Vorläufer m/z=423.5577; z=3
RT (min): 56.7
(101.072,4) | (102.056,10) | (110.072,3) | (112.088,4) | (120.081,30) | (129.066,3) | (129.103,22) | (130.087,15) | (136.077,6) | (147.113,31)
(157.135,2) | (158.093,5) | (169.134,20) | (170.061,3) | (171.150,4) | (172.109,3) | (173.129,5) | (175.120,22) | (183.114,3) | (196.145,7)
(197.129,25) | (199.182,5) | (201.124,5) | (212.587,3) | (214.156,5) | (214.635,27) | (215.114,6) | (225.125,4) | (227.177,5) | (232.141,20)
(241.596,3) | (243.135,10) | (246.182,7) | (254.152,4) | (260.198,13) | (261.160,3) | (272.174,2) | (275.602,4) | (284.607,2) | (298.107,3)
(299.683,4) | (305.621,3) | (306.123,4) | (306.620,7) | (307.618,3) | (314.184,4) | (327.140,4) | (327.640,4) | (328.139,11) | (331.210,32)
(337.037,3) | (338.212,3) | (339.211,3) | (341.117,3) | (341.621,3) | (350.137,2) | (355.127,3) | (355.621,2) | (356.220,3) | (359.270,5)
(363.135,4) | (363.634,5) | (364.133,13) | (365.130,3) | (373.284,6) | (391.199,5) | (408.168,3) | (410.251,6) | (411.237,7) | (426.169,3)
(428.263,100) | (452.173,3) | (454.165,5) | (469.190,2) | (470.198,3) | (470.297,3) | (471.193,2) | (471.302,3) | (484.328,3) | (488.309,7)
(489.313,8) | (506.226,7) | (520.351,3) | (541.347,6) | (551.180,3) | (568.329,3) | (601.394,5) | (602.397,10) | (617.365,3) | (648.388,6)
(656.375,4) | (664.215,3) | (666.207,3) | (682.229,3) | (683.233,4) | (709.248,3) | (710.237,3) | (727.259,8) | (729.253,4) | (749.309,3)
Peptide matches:
* KFDDENFILK, 0.99
Chemical formula: C59H89N13O18; Error: +5.1 ppm; Intensity explained: 20%; Cleavages seen: 6 of 9; Taxon: Homo sapiens; Measured neutral mass: 1267.651 Da
Assignments: 102.06 [immonium E], 120.08 [immonium F], 129.10 [y1-18], 130.09 [y1-17], 147.11 [y1], 260.20 [y2], 373.28 [y3], 391.20 [b3], 506.23 [b4], 520.35 [y4], 617.37 [y5-17], 749.31 [b6]

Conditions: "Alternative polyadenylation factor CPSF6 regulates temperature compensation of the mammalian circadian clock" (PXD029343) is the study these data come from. Source species: Homo sapiens. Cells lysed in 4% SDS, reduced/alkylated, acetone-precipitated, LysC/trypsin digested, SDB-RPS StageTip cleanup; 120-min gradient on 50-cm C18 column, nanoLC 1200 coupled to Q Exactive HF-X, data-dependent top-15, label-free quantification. Conditions of this sample: strain: U-2 OS; material: cells. Digestion: trypsin. For these spectra the fragmentation method was HCD.